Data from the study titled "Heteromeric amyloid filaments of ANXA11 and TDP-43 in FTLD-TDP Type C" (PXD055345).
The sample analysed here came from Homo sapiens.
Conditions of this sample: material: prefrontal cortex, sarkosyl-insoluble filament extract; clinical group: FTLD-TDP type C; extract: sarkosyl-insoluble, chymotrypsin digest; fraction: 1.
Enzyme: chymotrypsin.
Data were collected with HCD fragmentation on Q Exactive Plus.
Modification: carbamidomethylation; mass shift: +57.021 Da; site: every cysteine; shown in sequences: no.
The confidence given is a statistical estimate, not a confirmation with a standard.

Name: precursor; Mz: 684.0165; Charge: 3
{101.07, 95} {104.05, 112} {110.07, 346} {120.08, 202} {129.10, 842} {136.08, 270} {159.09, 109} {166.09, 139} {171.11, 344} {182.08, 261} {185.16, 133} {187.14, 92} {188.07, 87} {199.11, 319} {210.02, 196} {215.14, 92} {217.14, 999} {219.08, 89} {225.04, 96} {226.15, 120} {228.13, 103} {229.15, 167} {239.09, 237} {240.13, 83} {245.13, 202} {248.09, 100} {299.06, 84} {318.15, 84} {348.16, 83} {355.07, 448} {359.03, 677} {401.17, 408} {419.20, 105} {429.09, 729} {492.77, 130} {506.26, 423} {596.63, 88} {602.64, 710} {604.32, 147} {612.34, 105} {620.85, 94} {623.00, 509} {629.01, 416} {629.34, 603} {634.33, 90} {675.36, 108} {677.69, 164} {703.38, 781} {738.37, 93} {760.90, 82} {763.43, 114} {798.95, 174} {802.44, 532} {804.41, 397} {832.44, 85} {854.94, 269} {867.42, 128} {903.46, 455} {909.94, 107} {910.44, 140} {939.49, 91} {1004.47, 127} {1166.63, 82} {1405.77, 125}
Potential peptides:
1. MIPTSDPAANLHPAKPKDF 99%
Modifications: none
Formula: C92H144N24O27S
Calculated monoisotopic mass: 2049.0353 Da
Mass error: -3.7 ppm
Intensity explained: 40%
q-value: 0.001
Protein match: DNA-dependent protein kinase catalytic subunit (PRKDC, P78527)
Residues: 602-620
Organism: Homo sapiens
Observed mass: 2049.028 Da
Residues whose order the peaks leave open: M1-I2, P7-A9, N10-H12, P13-K15, P16-D18
Peaks accounted for: imm M (104.05); imm H (110.07); imm F (120.08); y1 (166.09); a2 (217.14); int. PAA (240.13); b2 (245.13); int. PTSD (401.17); y4 (506.26); y17(3+) (602.64); int. PAANLH (604.32); y13(2+) (703.38); y14(2+) (760.90); y7 (802.44); y15(2+) (804.41); y16(2+) (854.94); y17(2+) (903.46); y10 (1166.63)